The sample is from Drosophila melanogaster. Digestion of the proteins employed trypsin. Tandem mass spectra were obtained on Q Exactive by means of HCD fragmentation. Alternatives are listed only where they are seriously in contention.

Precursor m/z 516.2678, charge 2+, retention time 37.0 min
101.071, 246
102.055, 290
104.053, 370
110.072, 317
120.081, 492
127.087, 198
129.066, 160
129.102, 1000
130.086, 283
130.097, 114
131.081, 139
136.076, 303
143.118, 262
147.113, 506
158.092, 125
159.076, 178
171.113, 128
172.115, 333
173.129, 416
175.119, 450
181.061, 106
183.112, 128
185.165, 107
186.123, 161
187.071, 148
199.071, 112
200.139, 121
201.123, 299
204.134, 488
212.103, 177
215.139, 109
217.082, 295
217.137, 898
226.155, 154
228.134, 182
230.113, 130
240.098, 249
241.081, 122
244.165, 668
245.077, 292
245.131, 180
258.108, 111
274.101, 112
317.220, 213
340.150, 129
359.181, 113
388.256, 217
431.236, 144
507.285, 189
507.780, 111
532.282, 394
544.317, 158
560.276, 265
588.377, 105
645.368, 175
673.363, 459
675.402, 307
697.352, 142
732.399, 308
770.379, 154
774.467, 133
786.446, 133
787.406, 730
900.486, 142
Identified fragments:
y1	175.119
y3	431.236
y4	560.276
y5	673.363
y6	787.406
y7	900.486
b2	245.131
y1-NH3	158.092
y6-NH3	770.379
a2	217.137
immonium Q	101.071
immonium E	102.055
immonium M	104.053
Proposed sequence: MLNLEQQR
Estimated probability: 99%
Molecular formula: C42H74N14O14S; Theoretical neutral mass: 1030.5230 Da; Matched intensity: 27%; Protein match: Ribosomal RNA-processing protein 42 (Rrp42, Q29QQ9); Protein's organism: Drosophila melanogaster; Neutral mass: 1030.521 Da; Order not shown by the fragments: none